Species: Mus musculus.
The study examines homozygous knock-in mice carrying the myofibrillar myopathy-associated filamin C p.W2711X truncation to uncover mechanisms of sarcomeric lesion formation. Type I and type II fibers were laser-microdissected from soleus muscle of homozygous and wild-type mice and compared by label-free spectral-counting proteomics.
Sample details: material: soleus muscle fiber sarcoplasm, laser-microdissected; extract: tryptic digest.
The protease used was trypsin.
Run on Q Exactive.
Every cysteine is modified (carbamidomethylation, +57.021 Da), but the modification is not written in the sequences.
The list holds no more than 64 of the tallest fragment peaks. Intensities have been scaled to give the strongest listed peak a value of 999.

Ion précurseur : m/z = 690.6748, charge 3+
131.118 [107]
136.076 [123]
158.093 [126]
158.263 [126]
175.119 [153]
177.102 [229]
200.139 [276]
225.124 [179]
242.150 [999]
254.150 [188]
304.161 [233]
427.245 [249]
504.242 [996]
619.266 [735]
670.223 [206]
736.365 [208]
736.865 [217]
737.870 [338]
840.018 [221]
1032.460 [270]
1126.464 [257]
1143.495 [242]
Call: LQLQVQAEQDNLADAEER
ID confidence: 90%
Modifications: none | Molecular formula: C85H140N26O34 | Precursor mass error: +0.0 ppm | Cleavages seen: 6 of 17 | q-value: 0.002 | From protein: Myosin-7 (Myh7, Q91Z83) | Location: 887-904 | Taxon: Mus musculus | Observed mass: 2069.003 Da | Order not shown by the fragments: L1-Q2, L3-Q9, D10-A13, A15-E16
Ion assignments: 158.093 [y1-NH3]; 175.119 [y1]; 225.124 [b2-NH3]; 242.150 [b2]; 304.161 [y2]; 504.242 [y4]; 619.266 [y5]; 1032.460 [y9]; 1143.495 [y10-NH3]